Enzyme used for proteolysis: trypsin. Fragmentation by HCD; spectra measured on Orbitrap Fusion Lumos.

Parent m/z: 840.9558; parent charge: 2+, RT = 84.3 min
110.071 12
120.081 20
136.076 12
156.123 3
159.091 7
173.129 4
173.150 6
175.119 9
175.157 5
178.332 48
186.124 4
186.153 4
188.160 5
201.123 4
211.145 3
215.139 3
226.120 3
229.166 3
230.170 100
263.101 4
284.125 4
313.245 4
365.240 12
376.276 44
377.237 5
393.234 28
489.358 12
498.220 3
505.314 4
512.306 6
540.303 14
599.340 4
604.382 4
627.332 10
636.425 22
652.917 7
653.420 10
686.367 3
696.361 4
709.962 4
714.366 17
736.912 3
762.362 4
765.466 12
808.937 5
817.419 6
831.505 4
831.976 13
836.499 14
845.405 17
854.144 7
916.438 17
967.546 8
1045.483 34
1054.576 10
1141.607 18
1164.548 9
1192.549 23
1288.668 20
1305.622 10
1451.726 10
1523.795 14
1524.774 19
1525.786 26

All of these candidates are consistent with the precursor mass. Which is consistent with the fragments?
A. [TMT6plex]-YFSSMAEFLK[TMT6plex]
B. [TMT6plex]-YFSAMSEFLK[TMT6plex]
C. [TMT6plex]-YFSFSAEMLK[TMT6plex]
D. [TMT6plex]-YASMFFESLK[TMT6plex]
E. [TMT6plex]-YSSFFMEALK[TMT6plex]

Final answer: A, [TMT6plex]-YFSSMAEFLK[TMT6plex]. Count the b and y ions that match: 18 for A, 14 for B, 10 for C, 6 for D and 8 for E.

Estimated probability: 0.99
What each peak is: 376.28 = y1 | 489.36 = y2 | 636.43 = y3 | 765.47 = y4 | 836.50 = y5 | 967.55 = y6 | 1054.58 = y7 | 1141.61 = y8 | 1288.67 = y9 | 393.23 = b1 | 540.30 = b2 | 627.33 = b3 | 714.37 = b4 | 845.41 = b5 | 916.44 = b6 | 1045.48 = b7 | 1192.55 = b8 | 1305.62 = b9 | 696.36 = b4-H2O | 365.24 = a1 | 512.31 = a2 | 599.34 = a3 | 686.37 = a4 | 1164.55 = a8 | 120.08 = imm F | 136.08 = imm Y | 230.17 = tag ion